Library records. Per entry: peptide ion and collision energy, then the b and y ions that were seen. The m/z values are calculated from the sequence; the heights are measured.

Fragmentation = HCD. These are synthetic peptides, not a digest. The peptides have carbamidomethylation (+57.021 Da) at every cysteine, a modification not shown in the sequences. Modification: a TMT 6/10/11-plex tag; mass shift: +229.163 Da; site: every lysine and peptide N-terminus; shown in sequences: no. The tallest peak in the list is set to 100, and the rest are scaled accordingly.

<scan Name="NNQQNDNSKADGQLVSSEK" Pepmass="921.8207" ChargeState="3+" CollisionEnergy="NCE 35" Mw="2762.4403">
<peaks>
  <p mz="1687.840" intensity="22" ann="b11"/>
  <p mz="1262.679" intensity="28" ann="y10"/>
  <p mz="1191.642" intensity="17" ann="y9"/>
  <p mz="1076.615" intensity="78" ann="y8"/>
  <p mz="1057.486" intensity="17" ann="b7"/>
  <p mz="993.506" intensity="28" ann="b14(2+)"/>
  <p mz="943.443" intensity="67" ann="b6"/>
  <p mz="936.964" intensity="28" ann="b13(2+)"/>
  <p mz="911.010" intensity="17" ann="y13(2+)"/>
  <p mz="891.535" intensity="28" ann="y6"/>
  <p mz="853.988" intensity="17" ann="y12(2+)"/>
  <p mz="844.424" intensity="78" ann="b11(2+)"/>
  <p mz="828.416" intensity="17" ann="b5"/>
  <p mz="778.451" intensity="50" ann="y5"/>
  <p mz="751.392" intensity="22" ann="b9(2+)"/>
  <p mz="714.373" intensity="22" ann="b4"/>
  <p mz="679.382" intensity="94" ann="y4"/>
  <p mz="592.350" intensity="39" ann="y3"/>
  <p mz="586.315" intensity="33" ann="b3"/>
  <p mz="505.318" intensity="11" ann="y2"/>
  <p mz="458.256" intensity="33" ann="b2"/>
  <p mz="376.276" intensity="100" ann="y1"/>
  <p mz="344.213" intensity="39" ann="b1"/>
</peaks>
</scan>

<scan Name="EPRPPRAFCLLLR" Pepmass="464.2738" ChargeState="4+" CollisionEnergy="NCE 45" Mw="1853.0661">
<peaks>
  <p mz="892.507" intensity="10" ann="y7"/>
  <p mz="821.470" intensity="5" ann="y6"/>
  <p mz="806.472" intensity="4" ann="b5"/>
  <p mz="674.402" intensity="9" ann="y5"/>
  <p mz="621.861" intensity="15" ann="y10(2+)"/>
  <p mz="612.367" intensity="2" ann="b3"/>
  <p mz="590.843" intensity="5" ann="b8(2+)"/>
  <p mz="573.334" intensity="7" ann="y9(2+)"/>
  <p mz="517.309" intensity="2" ann="b7(2+)"/>
  <p mz="514.371" intensity="13" ann="y4"/>
  <p mz="499.294" intensity="8" ann="y12(3+)"/>
  <p mz="456.266" intensity="2" ann="b2"/>
  <p mz="446.757" intensity="7" ann="y7(2+)"/>
  <p mz="401.287" intensity="24" ann="y3"/>
  <p mz="359.213" intensity="63" ann="b1"/>
  <p mz="355.213" intensity="4" ann="b4(2+)"/>
  <p mz="306.687" intensity="10" ann="b3(2+)"/>
  <p mz="288.203" intensity="20" ann="y2"/>
  <p mz="175.119" intensity="100" ann="y1"/>
</peaks>
</scan>

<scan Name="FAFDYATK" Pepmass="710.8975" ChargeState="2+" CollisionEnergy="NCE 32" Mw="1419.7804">
<peaks>
  <p mz="1044.556" intensity="15" ann="y7"/>
  <p mz="973.519" intensity="15" ann="y6"/>
  <p mz="944.472" intensity="10" ann="b6"/>
  <p mz="873.434" intensity="13" ann="b5"/>
  <p mz="826.451" intensity="22" ann="y5"/>
  <p mz="710.371" intensity="100" ann="b4"/>
  <p mz="595.344" intensity="27" ann="b3"/>
  <p mz="548.361" intensity="41" ann="y3"/>
  <p mz="477.323" intensity="57" ann="y2"/>
  <p mz="448.276" intensity="74" ann="b2"/>
  <p mz="377.239" intensity="93" ann="b1"/>
  <p mz="376.276" intensity="63" ann="y1"/>
</peaks>
</scan>

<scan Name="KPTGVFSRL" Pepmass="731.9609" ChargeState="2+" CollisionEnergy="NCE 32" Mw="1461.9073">
<peaks>
  <p mz="1175.719" intensity="2" ann="b7"/>
  <p mz="1088.687" intensity="4" ann="b6"/>
  <p mz="941.618" intensity="5" ann="b5"/>
  <p mz="876.494" intensity="75" ann="y8"/>
  <p mz="842.550" intensity="2" ann="b4"/>
  <p mz="785.529" intensity="3" ann="b3"/>
  <p mz="779.441" intensity="2" ann="y7"/>
  <p mz="678.393" intensity="5" ann="y6"/>
  <p mz="666.414" intensity="77" ann="b8(2+)"/>
  <p mz="621.372" intensity="1" ann="y5"/>
  <p mz="588.363" intensity="8" ann="b7(2+)"/>
  <p mz="587.428" intensity="100" ann="b1"/>
  <p mz="544.847" intensity="16" ann="b6(2+)"/>
  <p mz="522.303" intensity="5" ann="y4"/>
  <p mz="471.313" intensity="11" ann="b5(2+)"/>
  <p mz="421.779" intensity="3" ann="b4(2+)"/>
  <p mz="375.235" intensity="6" ann="y3"/>
  <p mz="288.203" intensity="5" ann="y2"/>
</peaks>
</scan>